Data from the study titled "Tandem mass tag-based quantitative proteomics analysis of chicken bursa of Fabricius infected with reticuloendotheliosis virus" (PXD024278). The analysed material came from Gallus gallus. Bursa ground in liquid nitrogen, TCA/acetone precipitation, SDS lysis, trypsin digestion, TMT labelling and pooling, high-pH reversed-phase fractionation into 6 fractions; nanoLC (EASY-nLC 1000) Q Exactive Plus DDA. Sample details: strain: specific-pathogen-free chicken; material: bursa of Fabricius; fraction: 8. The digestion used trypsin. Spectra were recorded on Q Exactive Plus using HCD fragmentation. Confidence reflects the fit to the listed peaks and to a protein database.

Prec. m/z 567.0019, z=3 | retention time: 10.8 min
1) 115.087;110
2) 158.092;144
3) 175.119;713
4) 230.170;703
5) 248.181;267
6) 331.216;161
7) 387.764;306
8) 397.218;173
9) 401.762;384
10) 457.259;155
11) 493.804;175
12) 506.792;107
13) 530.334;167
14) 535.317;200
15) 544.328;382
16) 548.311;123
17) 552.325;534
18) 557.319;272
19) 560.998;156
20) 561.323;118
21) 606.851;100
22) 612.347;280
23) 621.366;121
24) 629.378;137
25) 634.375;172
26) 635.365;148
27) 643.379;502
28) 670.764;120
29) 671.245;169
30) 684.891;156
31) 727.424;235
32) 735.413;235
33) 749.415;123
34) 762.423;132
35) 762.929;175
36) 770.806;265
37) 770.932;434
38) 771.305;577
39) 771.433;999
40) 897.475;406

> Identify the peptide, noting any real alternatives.
[TMT6plex]-TNK[TMT6plex]PSTPTPAAR
Match probability: 99%
Close rivals: none close

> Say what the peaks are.
y1-NH3	158.09
y1	175.12
whole tag	230.17
b1	331.22
y4-NH3	397.22
b3++	401.76
b5++	493.80
b6-H2O++	535.32
b6++	544.33
p-H2O+++	561.00
p-NH3+++	561.32
y6	612.35
b8-H2O++	634.38
b8++	643.38
y11++	684.89
b10++	727.42
y9	897.48